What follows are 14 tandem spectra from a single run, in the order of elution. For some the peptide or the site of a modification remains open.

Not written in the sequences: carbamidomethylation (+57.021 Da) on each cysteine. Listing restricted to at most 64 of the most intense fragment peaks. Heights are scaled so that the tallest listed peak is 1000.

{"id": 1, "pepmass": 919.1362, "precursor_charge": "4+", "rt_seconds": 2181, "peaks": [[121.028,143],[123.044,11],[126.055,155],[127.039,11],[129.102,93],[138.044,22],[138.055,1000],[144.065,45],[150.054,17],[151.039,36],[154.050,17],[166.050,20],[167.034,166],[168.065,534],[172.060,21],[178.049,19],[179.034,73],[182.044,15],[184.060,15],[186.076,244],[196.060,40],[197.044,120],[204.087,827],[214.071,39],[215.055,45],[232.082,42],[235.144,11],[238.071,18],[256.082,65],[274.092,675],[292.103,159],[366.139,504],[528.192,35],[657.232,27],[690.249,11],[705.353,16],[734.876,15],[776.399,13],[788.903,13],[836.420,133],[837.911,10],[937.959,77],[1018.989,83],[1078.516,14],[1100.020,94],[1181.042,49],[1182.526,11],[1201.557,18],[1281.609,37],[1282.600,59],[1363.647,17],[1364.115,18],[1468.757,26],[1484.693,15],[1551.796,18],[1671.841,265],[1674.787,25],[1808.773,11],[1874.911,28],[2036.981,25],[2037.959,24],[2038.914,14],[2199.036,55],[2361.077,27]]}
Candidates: no confident match

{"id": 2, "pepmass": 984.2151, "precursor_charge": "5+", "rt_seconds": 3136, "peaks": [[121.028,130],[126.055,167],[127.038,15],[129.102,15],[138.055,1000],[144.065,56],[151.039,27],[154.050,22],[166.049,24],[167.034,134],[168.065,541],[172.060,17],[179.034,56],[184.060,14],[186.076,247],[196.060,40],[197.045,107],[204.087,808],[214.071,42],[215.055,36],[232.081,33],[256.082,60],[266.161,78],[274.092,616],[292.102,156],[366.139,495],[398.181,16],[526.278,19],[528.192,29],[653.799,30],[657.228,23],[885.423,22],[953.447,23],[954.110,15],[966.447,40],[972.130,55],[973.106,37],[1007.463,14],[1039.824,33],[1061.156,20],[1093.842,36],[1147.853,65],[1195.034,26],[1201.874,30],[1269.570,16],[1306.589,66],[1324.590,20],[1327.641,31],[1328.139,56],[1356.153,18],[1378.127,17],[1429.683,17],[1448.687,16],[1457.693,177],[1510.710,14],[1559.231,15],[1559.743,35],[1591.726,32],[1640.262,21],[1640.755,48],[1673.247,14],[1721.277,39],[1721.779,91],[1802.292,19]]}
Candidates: unidentified

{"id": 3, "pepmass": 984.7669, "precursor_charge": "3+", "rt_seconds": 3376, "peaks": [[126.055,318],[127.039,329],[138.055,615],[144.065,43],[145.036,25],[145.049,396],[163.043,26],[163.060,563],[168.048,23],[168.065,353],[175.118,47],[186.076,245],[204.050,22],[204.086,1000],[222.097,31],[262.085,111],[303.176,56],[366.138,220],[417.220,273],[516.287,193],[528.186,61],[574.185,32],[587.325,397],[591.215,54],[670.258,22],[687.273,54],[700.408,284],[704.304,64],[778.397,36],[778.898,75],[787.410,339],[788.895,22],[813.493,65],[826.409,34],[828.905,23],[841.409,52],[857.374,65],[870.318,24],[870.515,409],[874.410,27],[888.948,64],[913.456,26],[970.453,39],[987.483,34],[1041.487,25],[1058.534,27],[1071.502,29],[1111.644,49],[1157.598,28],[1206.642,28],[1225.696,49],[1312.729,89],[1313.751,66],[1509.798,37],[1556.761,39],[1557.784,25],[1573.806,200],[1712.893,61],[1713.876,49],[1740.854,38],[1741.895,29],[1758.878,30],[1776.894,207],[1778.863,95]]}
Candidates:
1) N(HexNAc2Hex6)M(ox)SNQLGLLAVNQR, 0.90
Labelled peaks: HexNAc fragment (138.055), HexNAc fragment (144.065), HexNAc-2H2O (168.065), y1 (175.118), HexNAc-H2O (186.076), HexNAc (204.086), b2 (262.085), y2 (303.176), HexHexNAc (366.138), y3 (417.220), y4 (516.287), Hex2HexNAc (528.186), b5-17 (574.185), y5 (587.325), b5 (591.215), b6-17 (687.273), y6 (700.408), b6 (704.304), Y0^2 (787.410), y7 (813.493), b8-17 (857.374), y8 (870.515), b8 (874.410), Y1^2 (888.948), b9-17 (970.453), b9 (987.483), b10 (1058.534), Y3^2 (1071.502), y10 (1111.644), b11 (1157.598), y11 (1225.696), y12 (1312.729), Y0 (1573.806), Y1 (1776.894)

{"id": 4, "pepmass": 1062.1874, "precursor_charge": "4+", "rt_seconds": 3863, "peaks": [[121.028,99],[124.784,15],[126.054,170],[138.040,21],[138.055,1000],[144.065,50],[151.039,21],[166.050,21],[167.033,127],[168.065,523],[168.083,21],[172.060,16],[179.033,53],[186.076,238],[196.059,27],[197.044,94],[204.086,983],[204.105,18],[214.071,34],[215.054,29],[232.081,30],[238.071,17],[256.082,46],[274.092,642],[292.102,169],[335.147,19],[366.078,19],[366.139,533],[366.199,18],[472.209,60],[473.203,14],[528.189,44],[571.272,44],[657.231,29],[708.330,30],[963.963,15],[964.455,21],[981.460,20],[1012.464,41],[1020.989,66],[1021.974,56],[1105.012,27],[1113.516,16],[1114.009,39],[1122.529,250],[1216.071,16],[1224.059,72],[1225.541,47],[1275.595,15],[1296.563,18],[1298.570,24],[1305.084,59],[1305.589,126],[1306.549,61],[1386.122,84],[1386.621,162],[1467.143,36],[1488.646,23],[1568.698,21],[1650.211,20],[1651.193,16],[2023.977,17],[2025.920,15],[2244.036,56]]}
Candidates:
1) LSDLSIN(HexNAc4Hex5NeuAc2)STECLHVHCR, 0.90
Labelled peaks: HexNAc fragment (138.055), HexNAc fragment (144.065), HexNAc-2H2O (168.065), HexNAc-H2O (186.076), HexNAc (204.086), NeuAc-H2O (274.092), NeuAc (292.102), y2 (335.147), HexHexNAc (366.139), y3 (472.209), Hex2HexNAc (528.189), y4 (571.272), HexHexNAcNeuAc (657.231), y5 (708.330), y16^2 (964.455), y7 (981.460), Y0^2 (1020.989), Y1^2 (1122.529), Y2^2 (1224.059), y10 (1298.570), Y3^2 (1305.084), Y3^2+i (1305.589), Y4^2 (1386.122), Y4^2+i (1386.621), Y5^2 (1467.143), Y1 (2244.036)

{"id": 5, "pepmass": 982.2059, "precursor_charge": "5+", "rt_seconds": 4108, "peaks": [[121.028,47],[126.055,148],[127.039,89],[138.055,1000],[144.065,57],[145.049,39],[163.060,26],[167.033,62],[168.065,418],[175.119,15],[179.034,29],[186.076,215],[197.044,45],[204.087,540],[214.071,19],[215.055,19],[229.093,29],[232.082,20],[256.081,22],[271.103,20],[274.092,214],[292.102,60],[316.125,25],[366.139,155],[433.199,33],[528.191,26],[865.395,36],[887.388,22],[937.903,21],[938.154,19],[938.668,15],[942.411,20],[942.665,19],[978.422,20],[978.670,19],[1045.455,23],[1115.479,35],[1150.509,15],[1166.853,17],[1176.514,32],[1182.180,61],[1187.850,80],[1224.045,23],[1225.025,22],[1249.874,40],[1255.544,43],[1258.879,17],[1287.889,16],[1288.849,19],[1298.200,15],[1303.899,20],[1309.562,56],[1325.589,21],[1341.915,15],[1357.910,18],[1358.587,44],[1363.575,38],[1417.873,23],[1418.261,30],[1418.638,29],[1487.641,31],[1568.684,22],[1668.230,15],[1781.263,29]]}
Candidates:
1) GGNSNGALCHFPFLYNNHN(HexNAc3Hex4NeuAc1)YTDCTSEGRR, 0.90
Labelled peaks: HexNAc fragment (138.055), HexNAc fragment (144.065), HexNAc-2H2O (168.065), y1 (175.119), HexNAc-H2O (186.076), HexNAc (204.087), b3 (229.093), NeuAc-H2O (274.092), NeuAc (292.102), b4 (316.125), HexHexNAc (366.139), y7^2 (433.199), Hex2HexNAc (528.191), y7 (865.395), b11 (1115.479), Y1^3 (1187.850), y20-18^2 (1255.544), Y3^3 (1309.562), y11 (1358.587), Y4^3 (1363.575), Y1^2 (1781.263)

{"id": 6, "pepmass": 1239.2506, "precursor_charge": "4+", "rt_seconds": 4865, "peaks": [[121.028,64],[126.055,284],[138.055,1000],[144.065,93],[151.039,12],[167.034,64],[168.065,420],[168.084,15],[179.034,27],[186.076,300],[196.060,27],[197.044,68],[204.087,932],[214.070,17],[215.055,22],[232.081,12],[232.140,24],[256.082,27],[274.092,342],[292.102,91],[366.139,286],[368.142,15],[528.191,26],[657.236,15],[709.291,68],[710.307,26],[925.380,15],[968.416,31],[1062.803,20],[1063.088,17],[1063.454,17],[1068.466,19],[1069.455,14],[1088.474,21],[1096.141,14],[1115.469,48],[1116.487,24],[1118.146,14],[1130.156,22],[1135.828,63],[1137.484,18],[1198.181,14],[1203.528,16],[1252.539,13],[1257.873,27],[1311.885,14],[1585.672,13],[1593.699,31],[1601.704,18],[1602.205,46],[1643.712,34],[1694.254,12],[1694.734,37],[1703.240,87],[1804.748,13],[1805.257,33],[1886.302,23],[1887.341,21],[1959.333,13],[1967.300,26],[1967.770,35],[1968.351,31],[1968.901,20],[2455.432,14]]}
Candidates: unidentified

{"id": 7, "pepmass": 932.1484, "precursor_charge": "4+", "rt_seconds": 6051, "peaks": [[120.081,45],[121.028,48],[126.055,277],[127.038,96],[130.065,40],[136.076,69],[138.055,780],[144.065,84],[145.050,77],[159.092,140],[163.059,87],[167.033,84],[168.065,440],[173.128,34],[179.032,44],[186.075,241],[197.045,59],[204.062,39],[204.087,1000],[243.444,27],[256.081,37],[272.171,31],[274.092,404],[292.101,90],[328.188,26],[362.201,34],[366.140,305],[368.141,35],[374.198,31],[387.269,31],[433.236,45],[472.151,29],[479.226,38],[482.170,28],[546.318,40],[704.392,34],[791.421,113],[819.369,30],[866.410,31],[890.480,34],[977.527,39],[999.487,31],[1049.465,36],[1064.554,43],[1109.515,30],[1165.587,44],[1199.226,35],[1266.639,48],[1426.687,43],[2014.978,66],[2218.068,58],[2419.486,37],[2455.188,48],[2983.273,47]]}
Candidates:
1) VIDFN(HexNAc3Hex5NeuAc1)CTTSSVSSALANTK, 0.90
Labelled peaks: F immonium (120.081), HexNAc fragment (138.055), HexNAc fragment (144.065), HexNAc-2H2O (168.065), HexNAc-H2O (186.075), HexNAc (204.087), NeuAc-H2O (274.092), NeuAc (292.101), b3 (328.188), y3 (362.201), HexHexNAc (366.140), y4 (433.236), y5 (546.318), y7 (704.392), y8 (791.421), y9 (890.480), y10 (977.527), y11 (1064.554), Y1^2 (1109.515), y12 (1165.587), y13 (1266.639), y14 (1426.687), Y0 (2014.978), Y1 (2218.068)

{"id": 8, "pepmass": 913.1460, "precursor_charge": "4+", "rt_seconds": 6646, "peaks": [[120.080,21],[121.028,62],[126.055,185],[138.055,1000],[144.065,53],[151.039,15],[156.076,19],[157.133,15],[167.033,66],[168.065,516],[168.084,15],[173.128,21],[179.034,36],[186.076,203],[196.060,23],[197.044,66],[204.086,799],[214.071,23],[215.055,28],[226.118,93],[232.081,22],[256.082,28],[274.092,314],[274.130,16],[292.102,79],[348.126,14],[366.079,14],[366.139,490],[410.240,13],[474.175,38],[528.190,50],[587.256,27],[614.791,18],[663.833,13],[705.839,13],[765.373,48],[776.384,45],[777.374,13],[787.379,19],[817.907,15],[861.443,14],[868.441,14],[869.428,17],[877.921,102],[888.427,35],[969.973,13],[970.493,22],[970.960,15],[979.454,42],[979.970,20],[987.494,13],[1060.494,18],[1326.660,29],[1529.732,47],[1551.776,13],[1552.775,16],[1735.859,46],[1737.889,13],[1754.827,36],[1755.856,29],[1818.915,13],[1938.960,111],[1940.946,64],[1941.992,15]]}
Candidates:
1) ALPQPQN(HexNAc4Hex5NeuAc1)VTSLLGCTH, 0.90
Labelled peaks: HexNAc fragment (138.055), HexNAc fragment (144.065), y1 (156.076), a2 (157.133), HexNAc-2H2O (168.065), HexNAc-H2O (186.076), HexNAc (204.086), int PQ (226.118), NeuAc-H2O (274.092), NeuAc (292.102), HexHexNAc (366.139), b4 (410.240), y4 (474.175), Hex2HexNAc (528.190), y5 (587.256), y12^2 (663.833), y14^2 (776.384), y7 (787.379), Y0^2 (868.441), y8 (888.427), Y1^2 (969.973), y9 (987.494), y12 (1326.660), y14 (1551.776), y14+i (1552.775), Y0 (1735.859), Y1 (1938.960)

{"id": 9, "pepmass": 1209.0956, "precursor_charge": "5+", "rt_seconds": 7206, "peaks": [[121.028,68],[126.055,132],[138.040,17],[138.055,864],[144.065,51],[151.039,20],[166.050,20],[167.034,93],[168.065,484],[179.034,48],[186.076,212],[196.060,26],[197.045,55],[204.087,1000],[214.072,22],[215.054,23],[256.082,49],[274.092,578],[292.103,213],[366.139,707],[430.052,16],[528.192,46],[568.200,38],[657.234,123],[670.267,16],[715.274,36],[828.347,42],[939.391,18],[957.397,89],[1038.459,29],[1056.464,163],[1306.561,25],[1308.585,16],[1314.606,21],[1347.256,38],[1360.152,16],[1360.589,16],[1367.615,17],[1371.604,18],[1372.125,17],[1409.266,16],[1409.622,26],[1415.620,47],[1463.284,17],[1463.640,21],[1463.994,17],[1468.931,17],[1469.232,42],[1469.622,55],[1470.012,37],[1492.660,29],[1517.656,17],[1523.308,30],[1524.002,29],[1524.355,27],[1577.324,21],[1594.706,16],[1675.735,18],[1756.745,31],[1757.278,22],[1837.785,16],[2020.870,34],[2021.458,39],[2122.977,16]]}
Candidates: no reliable match

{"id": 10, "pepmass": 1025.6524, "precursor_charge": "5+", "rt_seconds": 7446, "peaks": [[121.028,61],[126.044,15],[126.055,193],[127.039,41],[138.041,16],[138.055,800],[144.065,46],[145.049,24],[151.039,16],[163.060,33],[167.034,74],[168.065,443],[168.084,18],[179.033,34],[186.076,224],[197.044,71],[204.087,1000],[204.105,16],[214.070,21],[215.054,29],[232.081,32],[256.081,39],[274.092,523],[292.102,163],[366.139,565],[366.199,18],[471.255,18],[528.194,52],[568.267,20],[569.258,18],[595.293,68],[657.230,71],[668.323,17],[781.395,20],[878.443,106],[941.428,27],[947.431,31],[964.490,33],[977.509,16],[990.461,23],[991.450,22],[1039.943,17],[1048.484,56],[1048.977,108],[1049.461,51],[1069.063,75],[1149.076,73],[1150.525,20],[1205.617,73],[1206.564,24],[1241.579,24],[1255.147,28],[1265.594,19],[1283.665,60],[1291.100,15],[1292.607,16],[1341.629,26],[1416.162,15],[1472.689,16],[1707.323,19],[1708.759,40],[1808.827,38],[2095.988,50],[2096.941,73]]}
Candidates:
1) SLGNVN(HexNAc3Hex5NeuAc1)FTVSAEALESQELCGTEVPSVPEHGR, 0.90
Labelled peaks: HexNAc fragment (138.055), HexNAc fragment (144.065), HexNAc-2H2O (168.065), HexNAc-H2O (186.076), HexNAc (204.087), NeuAc-H2O (274.092), NeuAc (292.102), HexHexNAc (366.139), b5 (471.255), Hex2HexNAc (528.194), b6-17 (568.267), y5 (595.293), HexHexNAcNeuAc (657.230), y7 (781.395), y8 (878.443), y17^2 (941.428), y9 (977.509), y23^2 (1241.579), y24^2 (1291.100), y25^2 (1341.629), Y0^2 (1707.323), Y1^2 (1808.827)

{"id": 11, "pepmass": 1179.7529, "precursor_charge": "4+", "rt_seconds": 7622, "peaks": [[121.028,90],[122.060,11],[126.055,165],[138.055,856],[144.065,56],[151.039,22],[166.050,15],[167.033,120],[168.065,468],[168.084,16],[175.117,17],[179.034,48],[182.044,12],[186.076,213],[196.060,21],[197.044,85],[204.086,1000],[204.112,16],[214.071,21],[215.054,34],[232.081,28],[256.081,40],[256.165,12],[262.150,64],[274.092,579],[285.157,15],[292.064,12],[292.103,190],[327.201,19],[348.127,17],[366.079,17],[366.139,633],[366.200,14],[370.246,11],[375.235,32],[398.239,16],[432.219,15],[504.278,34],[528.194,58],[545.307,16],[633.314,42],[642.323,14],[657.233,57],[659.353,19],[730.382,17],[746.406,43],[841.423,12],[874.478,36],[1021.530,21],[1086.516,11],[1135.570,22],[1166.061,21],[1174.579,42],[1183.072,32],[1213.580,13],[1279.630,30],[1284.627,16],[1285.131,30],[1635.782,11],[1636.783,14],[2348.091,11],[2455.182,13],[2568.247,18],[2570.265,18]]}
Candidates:
1) AALAAFNAQNNGSNFQLEEISR, glycosylated (about 2351 Da of glycan, composition uncertain), 0.90
Labelled peaks: HexNAc fragment (138.055), HexNAc fragment (144.065), HexNAc-2H2O (168.065), y1 (175.117), HexNAc-H2O (186.076), HexNAc (204.086), b3 (256.165), y2 (262.150), b4 (327.201), HexHexNAc (366.139), a5 (370.246), y3 (375.235), b5 (398.239), y4 (504.278), Hex2HexNAc (528.194), b6 (545.307), y5 (633.314), b7-17 (642.323), b7 (659.353), b8 (730.382), y6 (746.406), b9-17 (841.423), y7 (874.478), y8 (1021.530), b11 (1086.516), y9 (1135.570), Y0^2 (1183.072), b13-17 (1213.580), y11 (1279.630), Y1^2 (1284.627), Y1^2+i (1285.131), y14 (1635.782), y14+i (1636.783), Y1 (2568.247)

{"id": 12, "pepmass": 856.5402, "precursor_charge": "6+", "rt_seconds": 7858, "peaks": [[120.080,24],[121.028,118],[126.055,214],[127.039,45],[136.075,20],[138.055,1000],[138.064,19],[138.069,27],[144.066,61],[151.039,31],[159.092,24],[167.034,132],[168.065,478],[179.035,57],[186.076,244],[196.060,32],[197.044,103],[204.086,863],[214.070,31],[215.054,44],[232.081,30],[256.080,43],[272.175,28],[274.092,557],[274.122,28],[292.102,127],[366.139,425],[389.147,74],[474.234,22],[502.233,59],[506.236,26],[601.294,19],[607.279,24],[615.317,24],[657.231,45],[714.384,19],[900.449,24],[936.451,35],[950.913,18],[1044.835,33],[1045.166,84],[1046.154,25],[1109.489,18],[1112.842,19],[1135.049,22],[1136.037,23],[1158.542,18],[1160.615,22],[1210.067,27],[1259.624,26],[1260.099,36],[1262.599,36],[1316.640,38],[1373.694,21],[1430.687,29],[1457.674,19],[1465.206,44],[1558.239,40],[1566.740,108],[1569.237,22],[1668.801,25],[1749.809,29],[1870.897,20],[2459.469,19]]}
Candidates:
1) ICDLLVANNHFAHFFAPQN(HexNAc4Hex5NeuAc2)LTNMNK, 0.90
Labelled peaks: F immonium (120.080), HexNAc fragment (138.055), HexNAc fragment (144.066), HexNAc-2H2O (168.065), HexNAc-H2O (186.076), HexNAc (204.086), NeuAc-H2O (274.092), b2 (274.122), NeuAc (292.102), HexHexNAc (366.139), b3 (389.147), a4 (474.234), b4 (502.233), y4 (506.236), y5 (607.279), b5 (615.317), HexHexNAcNeuAc (657.231), b6 (714.384), b15^2 (900.449), Y1^3 (1044.835), Y1^3+i (1045.166), y11-18 (1259.624), Y0^2 (1465.206), Y1^2 (1566.740), b16 (1870.897)

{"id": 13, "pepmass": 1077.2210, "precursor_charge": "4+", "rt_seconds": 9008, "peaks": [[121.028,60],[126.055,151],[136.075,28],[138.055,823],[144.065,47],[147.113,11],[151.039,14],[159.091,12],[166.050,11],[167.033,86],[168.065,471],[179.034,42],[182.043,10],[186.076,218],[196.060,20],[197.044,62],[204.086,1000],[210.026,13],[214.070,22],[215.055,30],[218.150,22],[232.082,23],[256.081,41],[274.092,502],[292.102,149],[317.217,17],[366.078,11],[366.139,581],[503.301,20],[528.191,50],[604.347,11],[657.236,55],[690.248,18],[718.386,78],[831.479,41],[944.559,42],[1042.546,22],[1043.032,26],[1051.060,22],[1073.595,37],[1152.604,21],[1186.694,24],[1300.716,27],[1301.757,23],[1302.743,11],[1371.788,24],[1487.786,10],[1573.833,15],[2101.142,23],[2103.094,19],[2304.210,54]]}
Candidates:
1) VLSN(HexNAc4Hex5NeuAc2)NSDANLELINTWVAK, 0.90
Labelled peaks: HexNAc fragment (138.055), HexNAc fragment (144.065), y1 (147.113), W immonium (159.091), HexNAc-2H2O (168.065), HexNAc-H2O (186.076), HexNAc (204.086), y2 (218.150), NeuAc-H2O (274.092), NeuAc (292.102), y3 (317.217), HexHexNAc (366.139), y4 (503.301), Hex2HexNAc (528.191), y5 (604.347), HexHexNAcNeuAc (657.236), y6 (718.386), y7 (831.479), y8 (944.559), Y0^2 (1051.060), y9 (1073.595), Y1^2 (1152.604), y10 (1186.694), y11 (1300.716), y12 (1371.788), y14 (1573.833), Y1 (2304.210)

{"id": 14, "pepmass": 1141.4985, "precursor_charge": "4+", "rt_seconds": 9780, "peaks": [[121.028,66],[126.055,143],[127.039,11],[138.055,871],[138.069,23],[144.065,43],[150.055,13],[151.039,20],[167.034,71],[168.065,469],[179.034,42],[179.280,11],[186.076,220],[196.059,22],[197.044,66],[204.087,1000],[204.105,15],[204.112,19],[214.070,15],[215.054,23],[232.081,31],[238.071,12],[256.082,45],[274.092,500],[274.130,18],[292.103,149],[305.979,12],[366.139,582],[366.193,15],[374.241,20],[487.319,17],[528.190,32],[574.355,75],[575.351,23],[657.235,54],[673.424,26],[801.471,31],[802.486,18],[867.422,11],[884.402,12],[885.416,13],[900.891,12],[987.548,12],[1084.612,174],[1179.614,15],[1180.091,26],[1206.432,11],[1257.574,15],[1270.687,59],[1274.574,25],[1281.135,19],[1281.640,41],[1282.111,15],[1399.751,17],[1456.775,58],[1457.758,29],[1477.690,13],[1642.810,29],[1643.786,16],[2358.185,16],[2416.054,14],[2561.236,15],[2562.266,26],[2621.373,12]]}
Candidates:
1) IVGGTN(HexNAc4Hex5NeuAc2)SSWGEWPWQVSLQVK, 0.90
Labelled peaks: HexNAc fragment (138.055), HexNAc fragment (144.065), HexNAc-2H2O (168.065), HexNAc-H2O (186.076), HexNAc (204.087), NeuAc-H2O (274.092), NeuAc (292.103), HexHexNAc (366.139), y3 (374.241), y4 (487.319), Hex2HexNAc (528.190), y5 (574.355), HexHexNAcNeuAc (657.235), y6 (673.424), y7 (801.471), b9-17 (885.416), y8 (987.548), y9 (1084.612), Y0^2 (1179.614), b12-17 (1257.574), y10 (1270.687), b12 (1274.574), Y1^2 (1281.135), Y1^2+i (1281.640), y11 (1399.751), y12 (1456.775), y13 (1642.810), Y0 (2358.185), Y1 (2561.236)

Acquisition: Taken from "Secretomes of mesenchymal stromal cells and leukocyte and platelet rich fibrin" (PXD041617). Origin (species): Homo sapiens. Sample details: material: L-PRF conditioned medium; extract: conditioned medium, 3 kDa ultrafiltration. Digestion enzyme: trypsin. Instrument used: LTQ Orbitrap Elite. Fragmentation used: HCD.